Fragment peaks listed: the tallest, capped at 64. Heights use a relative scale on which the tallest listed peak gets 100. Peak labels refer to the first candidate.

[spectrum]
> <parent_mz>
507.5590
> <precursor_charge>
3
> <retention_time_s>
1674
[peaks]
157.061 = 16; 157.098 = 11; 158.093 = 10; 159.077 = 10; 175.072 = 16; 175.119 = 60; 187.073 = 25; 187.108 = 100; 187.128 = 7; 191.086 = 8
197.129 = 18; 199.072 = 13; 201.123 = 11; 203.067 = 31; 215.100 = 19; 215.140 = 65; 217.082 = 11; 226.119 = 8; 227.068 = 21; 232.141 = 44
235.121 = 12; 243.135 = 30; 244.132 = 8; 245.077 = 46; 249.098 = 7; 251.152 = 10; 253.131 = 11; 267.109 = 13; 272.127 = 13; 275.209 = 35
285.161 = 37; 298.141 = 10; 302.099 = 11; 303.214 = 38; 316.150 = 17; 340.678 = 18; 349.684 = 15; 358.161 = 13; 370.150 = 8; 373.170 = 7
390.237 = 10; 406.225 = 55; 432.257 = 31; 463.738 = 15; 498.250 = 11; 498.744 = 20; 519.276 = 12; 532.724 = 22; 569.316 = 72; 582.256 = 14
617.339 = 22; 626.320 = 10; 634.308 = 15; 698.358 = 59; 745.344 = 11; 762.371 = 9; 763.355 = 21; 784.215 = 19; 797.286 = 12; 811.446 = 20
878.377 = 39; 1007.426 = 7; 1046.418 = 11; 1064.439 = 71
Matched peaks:
- y2+, 275.209
- y3+, 390.237
- y4+, 519.276
- y5+, 634.308
- y6+, 763.355
- y7+, 878.377
- y8+, 1007.426
- y9+, 1064.439
- y9++, 532.724
- y10++, 582.256
- b2+, 243.135
- b3+, 358.161
- y3-NH3++, 187.108
- y6-H2O+, 745.344
- y6-H2O++, 373.170
- y9-H2O+, 1046.418
- a2+, 215.140
- internal DVG, 272.127
- internal GED, 302.099
Peptide candidates:
1) IEDVGEDEDEDKK (confidence 99%)
Modifications: none
Chemical formula: C61H97N15O30
Calculated mass: 1519.6526 Da
Precursor error: +1.7 ppm
Precursor neutral mass: 1519.655 Da
Order taken from the database: I1-E2

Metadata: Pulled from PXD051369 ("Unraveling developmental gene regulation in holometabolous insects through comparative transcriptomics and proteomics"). The biological source of the sample is Bombyx mori. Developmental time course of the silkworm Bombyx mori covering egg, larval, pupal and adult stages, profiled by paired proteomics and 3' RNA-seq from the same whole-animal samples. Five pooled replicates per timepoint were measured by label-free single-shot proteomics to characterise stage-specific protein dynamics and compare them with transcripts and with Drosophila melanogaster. Sample details: material: whole animal; time: egg, freshly laid (white); stage: egg. The proteins underwent trypsin digestion. Instrument and fragmentation method: Orbitrap Exploris 480, HCD.